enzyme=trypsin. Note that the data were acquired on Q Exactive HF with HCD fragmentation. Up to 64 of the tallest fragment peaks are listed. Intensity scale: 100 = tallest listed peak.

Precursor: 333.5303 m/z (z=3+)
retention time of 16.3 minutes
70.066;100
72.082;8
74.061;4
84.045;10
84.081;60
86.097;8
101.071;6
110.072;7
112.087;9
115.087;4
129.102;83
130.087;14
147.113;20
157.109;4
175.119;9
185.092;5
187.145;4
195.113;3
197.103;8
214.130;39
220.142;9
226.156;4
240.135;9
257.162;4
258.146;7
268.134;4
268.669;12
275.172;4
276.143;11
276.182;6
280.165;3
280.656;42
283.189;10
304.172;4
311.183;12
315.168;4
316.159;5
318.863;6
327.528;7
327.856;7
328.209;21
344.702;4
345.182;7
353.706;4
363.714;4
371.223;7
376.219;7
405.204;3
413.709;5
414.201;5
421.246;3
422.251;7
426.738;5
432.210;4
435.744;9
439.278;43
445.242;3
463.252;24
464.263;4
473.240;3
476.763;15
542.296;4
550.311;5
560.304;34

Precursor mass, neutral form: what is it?
997.569 Da, obtained as 3 × (m/z − 1.00728).

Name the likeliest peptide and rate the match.
RGPKPSTQK (0.99)

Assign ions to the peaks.
  70.066 imm. P
  74.061 y_1(2+)
  84.045 imm. Q-17
  84.081 imm. K-17
  101.071 imm. Q
  112.087 imm. R-17
  129.102 y_1-18
  130.087 y_1-17
  147.113 y_1
  185.092 PS internal
  197.103 b_2-17
  214.130 b_2
  220.142 b_4(2+)
  226.156 PK internal
  257.162 y_2-18
  258.146 y_2-17
  268.669 b_5(2+)
  275.172 y_2
  280.656 y_5(2+)
  283.189 a_3
  311.183 b_3
  327.528 parent-18(3+)
  327.856 parent-17(3+)
  344.702 y_6(2+)
  353.706 b_7-18(2+)
  376.219 y_3
  414.201 PSTQ internal
  422.251 b_4-17
  426.738 b_8(2+)
  439.278 b_4
  445.242 y_4-18
  463.252 y_4
  542.296 y_5-18
  560.304 y_5